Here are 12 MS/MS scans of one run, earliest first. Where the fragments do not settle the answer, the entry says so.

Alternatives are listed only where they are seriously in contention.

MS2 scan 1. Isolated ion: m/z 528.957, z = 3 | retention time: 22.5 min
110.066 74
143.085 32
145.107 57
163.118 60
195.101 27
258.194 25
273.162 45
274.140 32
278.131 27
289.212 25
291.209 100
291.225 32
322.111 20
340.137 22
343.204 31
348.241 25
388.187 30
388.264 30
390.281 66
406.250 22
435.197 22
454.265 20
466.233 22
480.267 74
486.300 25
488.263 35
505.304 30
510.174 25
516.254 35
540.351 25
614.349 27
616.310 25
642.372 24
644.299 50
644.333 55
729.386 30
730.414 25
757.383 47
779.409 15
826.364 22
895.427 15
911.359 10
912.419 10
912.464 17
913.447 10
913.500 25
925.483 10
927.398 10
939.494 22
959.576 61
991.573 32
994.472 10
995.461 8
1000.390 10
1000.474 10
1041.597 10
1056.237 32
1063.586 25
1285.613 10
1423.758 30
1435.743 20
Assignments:
145.107 → whole tag
273.162 → b(1)
291.209 → y(1)
388.187 → b(2)
390.281 → y(2)
488.263 → a(3)
505.304 → y(3)
516.254 → b(3)
616.310 → a(4)
642.372 → y(4)
644.299 → b(4)
729.386 → y(5)
757.383 → b(5)
925.483 → b(7)-H2O
Sequence: [+144.1021]-QDQQLVSHDVK[+144.1021]
Posterior probability: 95%
Alternatives: n/a
Calculated monoisotopic mass: 1583.8511 Da
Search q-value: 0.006
Neutral mass: 1583.849 Da

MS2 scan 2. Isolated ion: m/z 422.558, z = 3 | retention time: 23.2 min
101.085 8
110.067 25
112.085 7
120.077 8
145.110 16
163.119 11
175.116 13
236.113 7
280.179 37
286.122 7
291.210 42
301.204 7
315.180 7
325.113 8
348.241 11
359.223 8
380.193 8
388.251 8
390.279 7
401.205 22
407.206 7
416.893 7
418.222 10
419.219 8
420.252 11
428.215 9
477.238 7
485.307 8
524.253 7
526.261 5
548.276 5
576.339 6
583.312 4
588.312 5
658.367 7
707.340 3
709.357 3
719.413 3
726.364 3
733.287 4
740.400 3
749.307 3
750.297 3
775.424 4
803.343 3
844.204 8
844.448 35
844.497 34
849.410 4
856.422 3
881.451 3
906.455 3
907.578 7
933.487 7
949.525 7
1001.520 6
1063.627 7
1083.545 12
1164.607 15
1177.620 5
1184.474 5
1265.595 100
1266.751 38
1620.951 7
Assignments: none made
Sequence: unassigned
Neutral mass: 1264.652 Da

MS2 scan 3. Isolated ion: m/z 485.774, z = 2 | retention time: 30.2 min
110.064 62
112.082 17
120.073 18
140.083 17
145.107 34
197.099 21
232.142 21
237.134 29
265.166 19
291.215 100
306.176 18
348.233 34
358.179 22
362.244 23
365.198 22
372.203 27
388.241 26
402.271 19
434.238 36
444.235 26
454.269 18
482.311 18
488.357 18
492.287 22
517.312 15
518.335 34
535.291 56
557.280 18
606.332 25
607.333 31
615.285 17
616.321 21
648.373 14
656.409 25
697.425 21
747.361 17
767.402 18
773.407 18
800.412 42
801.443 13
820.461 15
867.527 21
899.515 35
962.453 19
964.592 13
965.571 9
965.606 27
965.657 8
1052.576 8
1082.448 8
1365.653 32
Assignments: none made
Sequence: no peptide assigned
Neutral mass: 969.533 Da

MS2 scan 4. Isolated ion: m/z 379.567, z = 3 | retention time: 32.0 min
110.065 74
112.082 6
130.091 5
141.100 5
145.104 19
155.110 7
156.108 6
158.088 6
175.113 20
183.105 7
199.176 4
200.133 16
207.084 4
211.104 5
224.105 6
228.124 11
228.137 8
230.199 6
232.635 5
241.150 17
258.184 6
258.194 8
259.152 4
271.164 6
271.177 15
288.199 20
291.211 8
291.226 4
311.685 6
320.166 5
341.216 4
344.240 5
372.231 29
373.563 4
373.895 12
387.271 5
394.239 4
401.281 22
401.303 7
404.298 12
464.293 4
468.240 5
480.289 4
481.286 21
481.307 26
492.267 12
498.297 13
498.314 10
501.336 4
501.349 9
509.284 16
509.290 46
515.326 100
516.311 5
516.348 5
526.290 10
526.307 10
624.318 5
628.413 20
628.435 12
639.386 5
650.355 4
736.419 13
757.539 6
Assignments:
230.199 → a(1)
258.194 → b(1)
271.177 → y(2)-NH3
288.199 → y(2)
311.685 → b(4)²⁺
341.216 → internal-LNI
344.240 → a(2)
372.231 → b(2)
373.563 → parent-H2O³⁺
373.895 → parent-NH3³⁺
401.281 → y(3)
481.307 → a(3)
492.267 → b(3)-NH3
498.297 → y(4)-NH3
509.290 → b(3)
515.326 → y(4)
628.413 → y(5)
736.419 → b(5)
Sequence: [+144.1021]-LNHLNIIR
Posterior probability: 85%
Alternatives: something unlisted (prob. 15%)
Calculated monoisotopic mass: 1135.6948 Da
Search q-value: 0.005
Neutral mass: 1135.679 Da

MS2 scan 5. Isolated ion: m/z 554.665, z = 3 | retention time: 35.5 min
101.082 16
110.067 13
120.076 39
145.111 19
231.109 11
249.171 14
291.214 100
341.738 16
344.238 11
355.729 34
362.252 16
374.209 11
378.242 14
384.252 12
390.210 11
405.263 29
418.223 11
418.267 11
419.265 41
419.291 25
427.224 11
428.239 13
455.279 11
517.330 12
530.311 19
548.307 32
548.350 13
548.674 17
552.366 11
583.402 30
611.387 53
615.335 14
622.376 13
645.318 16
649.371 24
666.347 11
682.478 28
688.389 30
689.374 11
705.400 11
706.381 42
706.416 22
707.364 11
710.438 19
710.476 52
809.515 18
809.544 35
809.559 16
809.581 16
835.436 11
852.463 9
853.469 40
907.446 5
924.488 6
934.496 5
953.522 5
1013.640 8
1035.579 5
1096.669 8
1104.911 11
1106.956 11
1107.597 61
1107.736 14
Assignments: none made
Sequence: unknown
Neutral mass: 1660.973 Da

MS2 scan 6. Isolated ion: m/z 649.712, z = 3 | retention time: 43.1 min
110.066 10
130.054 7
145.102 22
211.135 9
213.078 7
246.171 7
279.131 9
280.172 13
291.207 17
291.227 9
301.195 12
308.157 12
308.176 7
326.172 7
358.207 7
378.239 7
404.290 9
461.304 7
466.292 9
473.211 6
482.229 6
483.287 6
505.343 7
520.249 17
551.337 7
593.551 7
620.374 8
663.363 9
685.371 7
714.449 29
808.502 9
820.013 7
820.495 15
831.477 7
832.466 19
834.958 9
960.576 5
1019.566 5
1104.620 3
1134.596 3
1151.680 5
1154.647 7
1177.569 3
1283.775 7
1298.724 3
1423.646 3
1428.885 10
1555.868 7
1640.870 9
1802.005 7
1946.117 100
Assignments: none made
Sequence: no reliable match
Neutral mass: 1946.114 Da

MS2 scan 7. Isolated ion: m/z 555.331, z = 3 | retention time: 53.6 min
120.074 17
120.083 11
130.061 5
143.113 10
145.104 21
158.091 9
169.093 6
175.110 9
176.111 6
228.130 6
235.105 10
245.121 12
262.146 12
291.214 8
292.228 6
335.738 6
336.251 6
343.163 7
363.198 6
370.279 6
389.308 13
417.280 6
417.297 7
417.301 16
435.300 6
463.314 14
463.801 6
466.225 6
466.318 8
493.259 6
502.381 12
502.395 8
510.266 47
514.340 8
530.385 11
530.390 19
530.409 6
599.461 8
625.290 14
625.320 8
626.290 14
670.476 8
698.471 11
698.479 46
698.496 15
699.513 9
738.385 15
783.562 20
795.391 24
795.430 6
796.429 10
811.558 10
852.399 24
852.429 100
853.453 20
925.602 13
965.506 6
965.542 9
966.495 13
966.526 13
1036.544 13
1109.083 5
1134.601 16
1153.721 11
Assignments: none made
Sequence: none found
Neutral mass: 1662.971 Da
A peptide near this m/z would explain some peaks: [+144.1021]-K[+144.1021]LPALGGLDFTSR/3 at m/z 555.00, with y(3) 363.198, y(4) 510.266, b(2) 530.390, y(5) 625.290, b(4) 698.479, b(7) 925.602, y(9) 965.506, y(10) 1036.544, b(9) 1153.721

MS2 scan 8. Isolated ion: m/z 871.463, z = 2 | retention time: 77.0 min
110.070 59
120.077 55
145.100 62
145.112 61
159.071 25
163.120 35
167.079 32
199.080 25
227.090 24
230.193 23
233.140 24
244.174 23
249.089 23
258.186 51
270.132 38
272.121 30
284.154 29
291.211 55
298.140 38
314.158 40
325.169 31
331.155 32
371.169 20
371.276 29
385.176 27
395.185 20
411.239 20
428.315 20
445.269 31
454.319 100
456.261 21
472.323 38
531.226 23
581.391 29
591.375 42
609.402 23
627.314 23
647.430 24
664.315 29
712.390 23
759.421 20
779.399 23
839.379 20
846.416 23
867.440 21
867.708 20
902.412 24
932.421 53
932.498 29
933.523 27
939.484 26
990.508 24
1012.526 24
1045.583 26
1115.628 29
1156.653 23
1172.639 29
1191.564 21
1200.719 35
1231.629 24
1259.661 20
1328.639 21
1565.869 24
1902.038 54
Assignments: none made
Sequence: none found
Neutral mass: 1740.911 Da

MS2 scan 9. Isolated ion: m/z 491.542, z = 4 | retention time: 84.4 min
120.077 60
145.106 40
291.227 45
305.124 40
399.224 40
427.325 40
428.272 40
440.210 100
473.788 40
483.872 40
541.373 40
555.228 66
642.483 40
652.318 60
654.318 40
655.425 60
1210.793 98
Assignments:
440.210 → y(2)
541.373 → b(7)²⁺
555.228 → y(3)
652.318 → y(10)-NH3²⁺
654.318 → y(4)
655.425 → b(9)²⁺
1210.793 → b(8)
Sequence: [+144.1021]-LLK[+144.1021]PLLDEVVDC[+45.9877]K[+144.1021]
Posterior probability: 60%
Alternatives: something unlisted (prob. 40%)
Neutral mass: 1962.139 Da

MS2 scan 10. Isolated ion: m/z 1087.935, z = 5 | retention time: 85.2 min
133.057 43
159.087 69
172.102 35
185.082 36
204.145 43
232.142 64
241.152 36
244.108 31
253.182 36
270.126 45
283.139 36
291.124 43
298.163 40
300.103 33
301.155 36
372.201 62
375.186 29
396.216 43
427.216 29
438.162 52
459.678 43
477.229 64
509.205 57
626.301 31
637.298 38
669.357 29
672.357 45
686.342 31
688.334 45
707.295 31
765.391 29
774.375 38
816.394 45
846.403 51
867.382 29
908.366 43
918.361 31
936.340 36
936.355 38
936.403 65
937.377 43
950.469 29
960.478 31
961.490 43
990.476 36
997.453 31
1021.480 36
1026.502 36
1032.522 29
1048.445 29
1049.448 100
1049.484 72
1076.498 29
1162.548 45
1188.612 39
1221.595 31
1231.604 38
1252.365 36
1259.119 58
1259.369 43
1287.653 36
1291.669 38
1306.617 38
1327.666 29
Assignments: none made
Sequence: unidentified
Neutral mass: 5434.639 Da

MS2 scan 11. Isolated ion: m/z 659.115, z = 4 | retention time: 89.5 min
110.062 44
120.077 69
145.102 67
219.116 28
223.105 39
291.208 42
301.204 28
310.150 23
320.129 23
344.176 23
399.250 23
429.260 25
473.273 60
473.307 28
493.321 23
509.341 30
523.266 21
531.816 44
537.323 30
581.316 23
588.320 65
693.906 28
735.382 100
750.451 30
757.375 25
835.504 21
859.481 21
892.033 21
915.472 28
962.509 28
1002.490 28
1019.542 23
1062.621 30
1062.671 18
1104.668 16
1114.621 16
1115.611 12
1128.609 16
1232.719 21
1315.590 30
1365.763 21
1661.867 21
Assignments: none made
Sequence: no reliable match
Neutral mass: 2632.431 Da

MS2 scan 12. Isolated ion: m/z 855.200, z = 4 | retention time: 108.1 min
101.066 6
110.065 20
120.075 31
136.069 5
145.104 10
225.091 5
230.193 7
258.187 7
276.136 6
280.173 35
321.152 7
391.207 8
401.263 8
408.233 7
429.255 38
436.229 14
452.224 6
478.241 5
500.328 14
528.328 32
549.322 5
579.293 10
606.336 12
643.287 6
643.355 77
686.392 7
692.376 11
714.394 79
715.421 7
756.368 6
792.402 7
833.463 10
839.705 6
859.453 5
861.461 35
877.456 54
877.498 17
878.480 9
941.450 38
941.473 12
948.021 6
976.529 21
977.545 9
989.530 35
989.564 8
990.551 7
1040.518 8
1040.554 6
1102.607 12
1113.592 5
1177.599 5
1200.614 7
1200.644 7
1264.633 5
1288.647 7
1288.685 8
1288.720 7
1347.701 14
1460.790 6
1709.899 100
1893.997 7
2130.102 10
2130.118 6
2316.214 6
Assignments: none made
Sequence: no confident match
Neutral mass: 3416.771 Da

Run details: The biological material was derived from Arabidopsis thaliana. The study searched for proteins downstream of the ubiquitin-conjugating enzyme PHO2 in Arabidopsis roots. It used iTRAQ-labelled quantitative membrane proteomics, comparing wild type and the pho2 mutant under two phosphate growth conditions, with SCX-fractionated replicate sets. Root membrane proteins were digested with trypsin, labelled with iTRAQ 4-plex and fractionated by SCX. LC-MS/MS ran on a Waters Q-TOF Premier (replicate 1) or an AB SCIEX TripleTOF 5600 (replicates 2 and 3). The sample: material: root; fraction: SCX fraction 48. Enzyme used for proteolysis: trypsin. Instrument of acquisition: TripleTOF 5600.